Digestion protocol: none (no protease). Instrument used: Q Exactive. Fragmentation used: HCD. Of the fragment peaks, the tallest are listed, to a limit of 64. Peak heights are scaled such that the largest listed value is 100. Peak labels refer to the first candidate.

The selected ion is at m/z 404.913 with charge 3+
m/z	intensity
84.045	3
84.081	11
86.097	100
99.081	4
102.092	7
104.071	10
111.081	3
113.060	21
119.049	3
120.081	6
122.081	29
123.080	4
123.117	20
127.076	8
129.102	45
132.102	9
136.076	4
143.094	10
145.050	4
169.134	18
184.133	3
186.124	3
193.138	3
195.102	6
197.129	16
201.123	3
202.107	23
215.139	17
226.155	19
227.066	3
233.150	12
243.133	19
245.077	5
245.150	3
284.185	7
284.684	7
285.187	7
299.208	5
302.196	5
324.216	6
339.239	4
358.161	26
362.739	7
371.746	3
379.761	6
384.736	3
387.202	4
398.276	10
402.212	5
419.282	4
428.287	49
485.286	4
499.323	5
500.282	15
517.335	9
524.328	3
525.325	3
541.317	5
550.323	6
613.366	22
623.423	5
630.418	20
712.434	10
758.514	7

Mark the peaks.
132.102 y1 +L, 233.150 y2 +T, 517.335 y5 +GKV, 630.418 y6 +L, 758.514 y7 +K, 379.761 y7^2, 428.287 y8^2 +P, 550.323 y10^2 +ED, 243.133 b2 +IE, 358.161 b3 +D, 541.317 b10^2, 499.323 y5-H2O, 419.282 y8-H2O^2, 215.139 a2, 186.124 GK internal, 201.123 VT internal, 226.155 PK internal, 227.066 ED-H2O internal, 245.077 ED internal, 299.208 KLG internal, 339.239 PKL internal, 398.276 LGKV internal, 623.423 PKLGKV internal, 84.045 immonium E-H2O, 84.081 immonium K-NH3, 86.097 immonium L/I

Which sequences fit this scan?
1) IEDPKLGKVTL, 99%